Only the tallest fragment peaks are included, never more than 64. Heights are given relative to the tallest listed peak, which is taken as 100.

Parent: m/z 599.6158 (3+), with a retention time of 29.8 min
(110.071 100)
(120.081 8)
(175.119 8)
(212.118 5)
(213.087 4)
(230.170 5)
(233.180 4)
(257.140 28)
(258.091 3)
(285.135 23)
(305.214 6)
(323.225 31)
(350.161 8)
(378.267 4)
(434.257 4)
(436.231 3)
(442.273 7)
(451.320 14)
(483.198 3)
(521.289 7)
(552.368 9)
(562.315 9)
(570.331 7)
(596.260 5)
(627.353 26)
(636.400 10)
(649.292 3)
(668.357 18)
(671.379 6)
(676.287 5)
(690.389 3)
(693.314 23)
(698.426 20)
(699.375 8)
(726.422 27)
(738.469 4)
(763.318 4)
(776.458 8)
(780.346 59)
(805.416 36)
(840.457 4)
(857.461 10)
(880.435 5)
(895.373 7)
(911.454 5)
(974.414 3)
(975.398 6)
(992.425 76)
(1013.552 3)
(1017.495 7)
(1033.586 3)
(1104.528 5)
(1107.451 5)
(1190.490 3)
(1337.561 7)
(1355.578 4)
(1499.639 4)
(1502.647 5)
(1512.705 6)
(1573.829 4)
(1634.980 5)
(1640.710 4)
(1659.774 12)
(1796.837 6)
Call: [TMTpro]-HFTDPDSPC[Carbamidomethyl]FNR
Chance of being right: 0.99
PTMs: a TMTpro tag on the N-terminus and carbamidomethylation on C9
Formula: C72[13C]7H114N20[15N]2O24S
Explained intensity: 53%
Observed mass: 1795.826 Da
Residues whose order the peaks leave open: F2-T3, F10-N11
Ions assigned: 175.119 [y1 +R], 436.231 [y3 +FN], 596.260 [y4 +C[Carbamidomethyl]], 693.314 [y5 +P], 780.346 [y6 +S], 895.373 [y7 +D], 992.425 [y8 +P], 1107.451 [y9 +D], 1355.578 [y11 +FT], 442.273 [b1 +[TMTpro]-H], 690.389 [b3 +FT], 805.416 [b4 +D], 1017.495 [b6 +PD], 1104.528 [b7 +S], 676.287 [y5-NH3], 763.318 [y6-NH3], 974.414 [y8-H2O], 975.398 [y8-NH3], 1190.490 [y10-H2O], 1337.561 [y11-H2O], 1796.837 [precursor], 213.087 [internal-DP], 258.091 [internal-PC[Carbamidomethyl]], 110.071 [immonium H], 120.081 [immonium F], 305.214 [intact tag]

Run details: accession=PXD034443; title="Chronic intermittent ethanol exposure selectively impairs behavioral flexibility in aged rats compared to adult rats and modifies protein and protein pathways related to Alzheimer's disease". The material is from Rattus norvegicus. Recorded for this sample: material: hippocampus; time: aged (70 weeks old at start); tmt mix: ethanol gavage and water gavage rats; fraction: 19. Protease for the digest: trypsin. The instrument used was Q Exactive HF.